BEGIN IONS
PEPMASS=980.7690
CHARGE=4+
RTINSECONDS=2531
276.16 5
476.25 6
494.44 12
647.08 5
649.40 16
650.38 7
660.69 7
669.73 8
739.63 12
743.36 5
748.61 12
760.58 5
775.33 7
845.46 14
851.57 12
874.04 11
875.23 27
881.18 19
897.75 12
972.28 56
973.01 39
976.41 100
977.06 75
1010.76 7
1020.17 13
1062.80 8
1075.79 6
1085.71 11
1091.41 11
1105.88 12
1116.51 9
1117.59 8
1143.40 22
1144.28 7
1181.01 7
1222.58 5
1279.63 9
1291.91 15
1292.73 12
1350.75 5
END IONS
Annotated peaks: 276.16 is y2 +EK | 649.40 is y5 +PYI | 494.44 is y8++ +PQL | 1116.51 is y9 +E | 1279.63 is y10 +Y | 1350.75 is y11 +A | 1291.91 is y22++ | 1020.17 is y27+++ | 1062.80 is y28+++ +Q | 669.73 is b12++ | 881.18 is b24+++ | 1010.76 is b27+++ +YEP | 476.25 is b4-NH3 | 845.46 is b7-NH3 | 972.28 is b26-H2O+++ | 1143.40 is b10 or y30+++ | 976.41 is prec-H2O++++ | 650.38 is y5 iso1 | 1117.59 is y9 iso1
ID: QNHILKQPALGHPGQRPDKEPNLAYEPQLPYIEK as its M+1 isotope [35%]; or QNHILKQPALGHPGQRPDKEPN(deam)LAYEPQLPYIEK [10%]; or QNHILKQPALGHPGQ(deam)RPDKEPNLAYEPQLPYIEK [10%]; or Q(deam)NHILKQPALGHPGQRPDKEPNLAYEPQLPYIEK [10%]
Observed mass: 3919.047 Da (M+1 peak)

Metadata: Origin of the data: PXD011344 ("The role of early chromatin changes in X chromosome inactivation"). The biological source of the sample is Mus musculus. Conditions of this sample: strain: TX1072 female embryonic stem cell line or derived clone; material: embryonic stem cell nuclear extract; extract: anti-FLAG immunoprecipitation, on-bead digest. Protease: trypsin. Acquisition: HCD on Orbitrap Fusion. Fragment masses are of low resolution, good to about 0.5 m/z.